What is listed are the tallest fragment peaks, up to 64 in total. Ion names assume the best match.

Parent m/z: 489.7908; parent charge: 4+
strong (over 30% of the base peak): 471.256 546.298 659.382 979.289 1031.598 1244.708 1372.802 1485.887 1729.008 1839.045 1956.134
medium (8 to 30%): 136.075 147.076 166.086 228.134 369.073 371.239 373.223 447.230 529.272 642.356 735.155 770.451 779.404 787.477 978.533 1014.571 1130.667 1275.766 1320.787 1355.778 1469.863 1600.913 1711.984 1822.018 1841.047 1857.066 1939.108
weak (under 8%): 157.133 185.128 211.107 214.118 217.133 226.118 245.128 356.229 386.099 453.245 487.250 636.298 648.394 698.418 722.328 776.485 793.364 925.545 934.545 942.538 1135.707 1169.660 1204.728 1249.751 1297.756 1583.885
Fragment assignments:
- y4, 447.230
- y5 +V, 546.298
- y6 +I, 659.382
- y7 +K, 787.477
- y8 +F, 934.545
- y9 +P, 1031.598
- y10 +V, 1130.667
- y11 +N, 1244.708
- y12 +K, 1372.802
- y13 +I, 1485.887
- y14 +D, 1600.913
- y15 +K, 1729.008
- y16 +Q, 1857.066
- b2 +VQ, 228.134
- b3 +K, 356.229
- b4 +D, 471.256
- b8, 925.545
- b10 +PF, 1169.660
- b11 +K, 1297.756
- y5-NH3, 529.272
- y6-NH3, 642.356
- y7-NH3, 770.451
- y9-NH3, 1014.571
- y12-NH3, 1355.778
- y14-NH3, 1583.885
- y15-NH3, 1711.984
- y16-H2O, 1839.045
- b2-NH3, 211.107
- b4-H2O, 453.245
- precursor, 1956.134
- internal-NV, 214.118
- internal-PF-CO, 217.133
- internal-PF, 245.128
- internal-PFK, 373.223
Possible peptides: {"VQKDIKNVPFKIVRASN": "almost certain"}
Modified residues: none
Monoisotopic mass: 1955.1316 Da
Error: +1.3 ppm
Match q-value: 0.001
Organism: Homo sapiens
Precursor neutral mass: 1955.134 Da
Residues the ladder does not order: R14-N17

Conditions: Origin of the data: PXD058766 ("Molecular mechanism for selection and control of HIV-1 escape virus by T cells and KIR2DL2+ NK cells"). The study covers Homo sapiens and Human immunodeficiency virus 1. The sample: strain: CD4.221-C*12:02; material: B lymphoblastoid cells; treatment: HIV-1 NL4-3 infection; genotype: virus wild type; time: 3 days post infection; extract: HLA class I peptides (W6/32 immunoprecipitation); fraction: odd fraction pool. Enzyme field: none; sample not digested. MS used: Q Exactive HF.